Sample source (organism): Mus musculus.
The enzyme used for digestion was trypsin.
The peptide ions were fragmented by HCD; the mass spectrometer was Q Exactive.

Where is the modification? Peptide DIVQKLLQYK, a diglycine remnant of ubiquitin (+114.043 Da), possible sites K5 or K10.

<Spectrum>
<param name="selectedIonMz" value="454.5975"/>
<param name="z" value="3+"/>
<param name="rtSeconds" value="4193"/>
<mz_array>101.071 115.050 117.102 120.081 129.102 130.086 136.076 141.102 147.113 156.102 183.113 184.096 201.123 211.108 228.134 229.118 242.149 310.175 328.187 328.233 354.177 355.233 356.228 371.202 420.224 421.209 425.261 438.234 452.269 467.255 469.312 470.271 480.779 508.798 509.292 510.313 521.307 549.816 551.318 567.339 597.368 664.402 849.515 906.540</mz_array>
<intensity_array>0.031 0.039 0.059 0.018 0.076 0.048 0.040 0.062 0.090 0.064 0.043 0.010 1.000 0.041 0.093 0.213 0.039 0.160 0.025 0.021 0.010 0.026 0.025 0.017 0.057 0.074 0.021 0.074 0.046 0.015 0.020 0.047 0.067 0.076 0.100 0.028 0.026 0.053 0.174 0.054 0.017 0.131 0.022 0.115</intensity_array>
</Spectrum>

Ion(s) y(1) at 147.113 and y(5) at 664.402: match for K5, no match for K10. Localized to K5: DIVQK[GG]LLQYK.

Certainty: secure
Peak annotations: Imm-Q 101.071, y(1)-18 129.102, y(1)-17 130.086, Imm-Y 136.076, y(1) 147.113, a(2) 201.123, b(2)-18 211.108, internal VQ 228.134, b(2) 229.118, internal LQ 242.149, y(2) 310.175, b(3) 328.187, internal K[GG]L-28 328.233, internal LLQ 355.233, internal K[GG]L 356.228, internal QK[GG] 371.202, y(3)-18 420.224, y(3)-17 421.209, y(3) 438.234, internal K[GG]LL 469.312, internal VQK[GG] 470.271, y(7)-17(2+) 509.292, y(4) 551.318, y(8)(2+) 567.339, internal QK[GG]LL 597.368, y(5) 664.402, y(6) 906.540